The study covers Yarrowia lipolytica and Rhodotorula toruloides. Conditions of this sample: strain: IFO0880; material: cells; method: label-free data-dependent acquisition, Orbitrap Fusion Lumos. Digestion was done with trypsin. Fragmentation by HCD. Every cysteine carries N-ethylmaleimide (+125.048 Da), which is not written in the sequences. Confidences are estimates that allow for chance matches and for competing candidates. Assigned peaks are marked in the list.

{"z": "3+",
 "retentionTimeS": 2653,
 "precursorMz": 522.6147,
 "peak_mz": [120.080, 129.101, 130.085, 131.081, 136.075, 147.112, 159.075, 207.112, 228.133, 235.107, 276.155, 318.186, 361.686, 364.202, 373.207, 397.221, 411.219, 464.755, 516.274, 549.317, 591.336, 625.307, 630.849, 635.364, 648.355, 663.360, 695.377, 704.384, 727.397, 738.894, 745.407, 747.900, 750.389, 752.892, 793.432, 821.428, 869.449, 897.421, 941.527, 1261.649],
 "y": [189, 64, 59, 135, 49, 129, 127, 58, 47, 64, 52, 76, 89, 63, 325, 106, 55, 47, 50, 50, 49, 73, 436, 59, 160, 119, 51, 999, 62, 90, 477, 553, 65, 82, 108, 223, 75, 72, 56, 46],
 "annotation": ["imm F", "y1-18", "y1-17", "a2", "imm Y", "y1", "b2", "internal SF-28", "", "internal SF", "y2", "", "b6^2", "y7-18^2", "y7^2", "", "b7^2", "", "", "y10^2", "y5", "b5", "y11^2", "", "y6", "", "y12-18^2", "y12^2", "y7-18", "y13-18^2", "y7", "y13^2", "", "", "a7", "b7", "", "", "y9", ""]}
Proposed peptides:
1) ASFYRPVPGTTLEK - 0.99
Modifications: none | Chemical formula: C72H112N18O21 | Share of listed intensity explained: 85% | Backbone bonds with an ion: 11 of 13 | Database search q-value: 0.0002 | Order not shown by the fragments: T10-L12